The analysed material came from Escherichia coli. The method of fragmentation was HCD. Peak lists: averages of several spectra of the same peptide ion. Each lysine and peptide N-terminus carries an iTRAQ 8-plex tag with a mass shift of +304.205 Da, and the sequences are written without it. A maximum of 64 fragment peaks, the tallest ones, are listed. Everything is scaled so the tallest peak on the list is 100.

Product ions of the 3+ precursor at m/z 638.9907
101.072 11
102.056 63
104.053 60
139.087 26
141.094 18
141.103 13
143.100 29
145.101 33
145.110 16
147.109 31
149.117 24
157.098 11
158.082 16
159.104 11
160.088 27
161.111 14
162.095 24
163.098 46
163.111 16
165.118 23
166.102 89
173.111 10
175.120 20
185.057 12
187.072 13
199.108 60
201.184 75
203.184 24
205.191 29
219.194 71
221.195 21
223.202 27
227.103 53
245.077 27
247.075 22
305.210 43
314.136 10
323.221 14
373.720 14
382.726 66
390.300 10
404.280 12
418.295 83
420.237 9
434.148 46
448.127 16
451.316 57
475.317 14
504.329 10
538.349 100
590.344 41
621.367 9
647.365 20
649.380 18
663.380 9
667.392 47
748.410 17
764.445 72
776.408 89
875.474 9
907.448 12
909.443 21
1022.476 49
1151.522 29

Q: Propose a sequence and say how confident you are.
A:
1) LGDGEMDEPESK 99%

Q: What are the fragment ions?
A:
* 102.056 = imm E
* 104.053 = imm M
* 305.210 = tag ion
* 314.136 = int(PES)
* 373.720 = y4-H2O^2+
* 382.726 = y4^2+
* 390.300 = a1
* 418.295 = b1
* 451.316 = y1
* 475.317 = b2
* 538.349 = y2
* 590.344 = b3
* 647.365 = b4
* 649.380 = y3-H2O
* 667.392 = y3
* 748.410 = a5
* 764.445 = y4
* 776.408 = b5
* 875.474 = y5-H2O
* 907.448 = b6
* 1022.476 = b7
* 1151.522 = b8